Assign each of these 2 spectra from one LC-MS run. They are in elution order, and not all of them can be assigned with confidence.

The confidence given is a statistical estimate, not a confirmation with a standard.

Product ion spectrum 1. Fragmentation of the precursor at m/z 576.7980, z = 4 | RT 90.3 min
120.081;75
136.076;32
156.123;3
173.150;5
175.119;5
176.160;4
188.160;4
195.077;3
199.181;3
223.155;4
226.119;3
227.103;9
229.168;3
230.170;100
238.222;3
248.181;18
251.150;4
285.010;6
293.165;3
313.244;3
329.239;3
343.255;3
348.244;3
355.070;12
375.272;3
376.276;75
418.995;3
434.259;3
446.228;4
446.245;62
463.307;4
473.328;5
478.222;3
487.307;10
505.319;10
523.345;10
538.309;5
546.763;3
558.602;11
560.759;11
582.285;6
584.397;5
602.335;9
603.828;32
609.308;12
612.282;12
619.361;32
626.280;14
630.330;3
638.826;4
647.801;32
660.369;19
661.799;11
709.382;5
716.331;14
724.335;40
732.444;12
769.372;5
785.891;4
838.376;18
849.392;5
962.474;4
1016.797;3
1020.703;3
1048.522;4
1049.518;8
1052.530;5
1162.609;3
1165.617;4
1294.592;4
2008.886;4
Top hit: unassigned

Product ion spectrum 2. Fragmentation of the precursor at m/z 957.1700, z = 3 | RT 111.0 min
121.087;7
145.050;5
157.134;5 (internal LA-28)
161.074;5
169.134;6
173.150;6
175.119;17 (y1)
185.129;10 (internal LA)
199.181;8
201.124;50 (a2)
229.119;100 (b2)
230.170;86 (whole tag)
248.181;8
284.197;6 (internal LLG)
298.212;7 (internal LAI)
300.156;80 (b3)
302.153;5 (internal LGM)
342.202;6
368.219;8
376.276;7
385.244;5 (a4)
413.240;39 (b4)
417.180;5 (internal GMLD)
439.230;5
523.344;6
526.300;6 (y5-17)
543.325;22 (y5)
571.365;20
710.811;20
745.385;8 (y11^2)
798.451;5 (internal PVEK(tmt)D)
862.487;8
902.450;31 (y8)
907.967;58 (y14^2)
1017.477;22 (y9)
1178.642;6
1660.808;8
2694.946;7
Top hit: DLAILLGMLDPVEK(tmt)DDNNMPVTAR
Confidence in the match: 0.90
Next best: none close
Calculated mass: 2868.4928 Da; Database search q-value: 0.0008; Protein match: Peroxiredoxin-6 (Prdx6, O08709); Position in protein: 109-132; Organism: Mus musculus

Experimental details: Species: Mus musculus. The sample: material: liver. The digesting enzyme was trypsin. MS instrument: Q Exactive HF.